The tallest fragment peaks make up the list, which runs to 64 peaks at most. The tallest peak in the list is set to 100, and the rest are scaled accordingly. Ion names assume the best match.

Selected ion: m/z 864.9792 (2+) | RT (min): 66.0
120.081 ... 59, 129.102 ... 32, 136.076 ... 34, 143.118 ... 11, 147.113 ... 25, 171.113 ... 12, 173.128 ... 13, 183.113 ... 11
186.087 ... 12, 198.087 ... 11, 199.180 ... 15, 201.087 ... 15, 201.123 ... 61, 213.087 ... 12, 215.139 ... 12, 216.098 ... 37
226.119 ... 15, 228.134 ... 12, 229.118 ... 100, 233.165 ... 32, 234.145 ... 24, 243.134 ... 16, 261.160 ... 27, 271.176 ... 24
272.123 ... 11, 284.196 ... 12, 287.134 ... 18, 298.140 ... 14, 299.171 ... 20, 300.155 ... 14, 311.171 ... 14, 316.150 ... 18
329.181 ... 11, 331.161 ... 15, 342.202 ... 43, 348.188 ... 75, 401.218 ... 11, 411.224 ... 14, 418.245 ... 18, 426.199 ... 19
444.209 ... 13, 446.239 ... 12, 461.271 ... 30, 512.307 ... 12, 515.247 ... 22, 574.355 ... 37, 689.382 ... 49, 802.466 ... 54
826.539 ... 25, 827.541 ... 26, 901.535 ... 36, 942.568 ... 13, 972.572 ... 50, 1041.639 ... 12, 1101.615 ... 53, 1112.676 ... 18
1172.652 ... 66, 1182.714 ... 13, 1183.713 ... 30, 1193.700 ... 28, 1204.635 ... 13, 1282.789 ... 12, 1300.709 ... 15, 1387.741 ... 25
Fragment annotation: 129.10 [y1-H2O] | 143.12 [AV-CO internal] | 147.11 [y1] | 171.11 [AV internal] | 198.09 [SQ-H2O internal] | 201.09 [AE internal] | 201.12 [a2] | 216.10 [SQ internal] | 228.13 [IN internal] | 229.12 [b2] | 234.15 [y2] | 272.12 [AEA internal] | 284.20 [AVI internal] | 287.13 [SQA internal] | 298.14 [DLS-H2O internal] | 300.16 [EAV internal] | 311.17 [LSQ-H2O internal] | 316.15 [DLS internal] | 329.18 [LSQ internal] | 331.16 [y3-NH3] | 342.20 [b3] | 348.19 [y3] | 411.22 [b4-H2O] | 444.21 [DLSQ internal] | 461.27 [y4] | 574.36 [y5] | 689.38 [y6] | 802.47 [y7] | 901.54 [y8] | 972.57 [y9] | 1101.62 [y10] | 1172.65 [y11] | 1300.71 [y12] | 1387.74 [y13]
What it could be: {"IDLSQAEAVIDLINSK": "99%"}
Modified residues: none | Formula: C75H129N19O27 | Monoisotopic mass: 1727.9305 Da | Bond coverage: 14 of 15 | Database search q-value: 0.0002 | Species: Acetivibrio thermocellus
Likely interfering peptide: AGGLFVAAVDPLSLGVLK, 2+, precursor 864.01. Ions: 186.09 [b3] | 299.17 [b4] | 446.24 [b5] | 826.54 [y8] | 1182.71 [y12]

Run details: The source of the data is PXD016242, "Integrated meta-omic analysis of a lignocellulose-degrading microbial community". Conditions of this sample: organism: SEM1b microbial consortium (Ruminiclostridium thermocellum, Coprothermobacter proteolyticus, Methanothermobacter thermautotrophicus and others); material: cells from culture; medium: spruce cellulose medium; time: 23 h. Proteins were digested with trypsin. Instrument = Q Exactive; fragmentation = HCD.